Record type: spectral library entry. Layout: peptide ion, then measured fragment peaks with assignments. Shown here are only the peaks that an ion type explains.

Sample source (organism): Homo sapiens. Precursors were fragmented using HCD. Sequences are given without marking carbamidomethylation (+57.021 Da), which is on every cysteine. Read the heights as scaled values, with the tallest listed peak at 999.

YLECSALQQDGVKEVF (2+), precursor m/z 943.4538
133.043 <95> (immonium C(cam)) / 136.075 <755> (immonium Y) / 166.086 <117> (y1+) / 243.133 <106> (int LE) / 249.159 <999> (a2+) / 277.154 <541> (b2+) / 290.080 <121> (int EC) / 319.107 <95> (int CSA) /
357.213 <126> (int VKE) / 406.195 <187> (b3+) / 522.291 <222> (y4+) / 793.401 <62> (y7+) / 904.441 <77> (y8-NH3+) / 1032.494 <81> (y9-NH3+) / 1162.609 <63> (y10+) / 1233.634 <72> (y11+) /
1320.677 <62> (y12+) / 1609.745 <76> (y14+)
Posterior probability: 99%